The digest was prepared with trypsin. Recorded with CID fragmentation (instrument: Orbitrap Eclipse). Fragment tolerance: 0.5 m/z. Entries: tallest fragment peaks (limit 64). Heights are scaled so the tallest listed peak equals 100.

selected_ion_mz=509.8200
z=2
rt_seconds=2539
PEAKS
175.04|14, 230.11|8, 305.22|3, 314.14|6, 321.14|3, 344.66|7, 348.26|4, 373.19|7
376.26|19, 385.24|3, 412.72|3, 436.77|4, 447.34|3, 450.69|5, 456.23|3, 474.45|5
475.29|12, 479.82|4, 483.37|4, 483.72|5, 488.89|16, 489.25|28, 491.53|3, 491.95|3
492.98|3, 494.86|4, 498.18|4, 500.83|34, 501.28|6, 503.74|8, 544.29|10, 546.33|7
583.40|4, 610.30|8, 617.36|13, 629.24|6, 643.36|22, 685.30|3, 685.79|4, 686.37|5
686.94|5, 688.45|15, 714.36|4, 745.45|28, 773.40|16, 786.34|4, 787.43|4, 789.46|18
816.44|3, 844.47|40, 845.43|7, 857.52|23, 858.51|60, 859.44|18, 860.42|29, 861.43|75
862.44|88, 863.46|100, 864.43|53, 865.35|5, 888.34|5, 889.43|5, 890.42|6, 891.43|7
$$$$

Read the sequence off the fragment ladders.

With m/z 509.8200 and charge 2+, the precursor has a neutral mass of 1017.625 Da.

From a start of water plus a proton (19.018), the y ions read from the C-terminal end:
y1 175.04: +156.02 = R
y 544.29: +369.25 = a gap that this step does not resolve
y 643.36: +99.07 = V
The gap from the last y ion to the whole peptide (MH+) is 375.27, which corresponds to A with the terminal +304.21

b series read N-terminus first; origin at a proton (1.007):
b1 376.26: +375.25 = A with the terminal +304.21
b2 475.29: +99.03 = V
b3 546.33: +71.04 = A
b4 617.36: +71.03 = A
b5 688.45: +71.09 = A
b6 745.45: +57.00 = G
b7 844.47: +99.02 = V
Delta (MH+ - H2O - last b): 156.15 = R

The assignment is [+304.2071]-AVAAAGVR, and calculation gives its mass as 1017.626 Da.

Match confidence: 0.99
Explained peaks: {"y1": 175.04, "y3-NH3": 314.14, "a1": 348.26, "b1": 376.26, "y4-NH3": 385.24, "a2": 447.34, "y5-NH3": 456.23, "b2": 475.29, "p-H2O++": 500.83, "y6": 544.29, "b3": 546.33, "b4": 617.36, "y7": 643.36, "b5": 688.45, "b6": 745.45, "b7": 844.47, "b7 isotope": 845.43}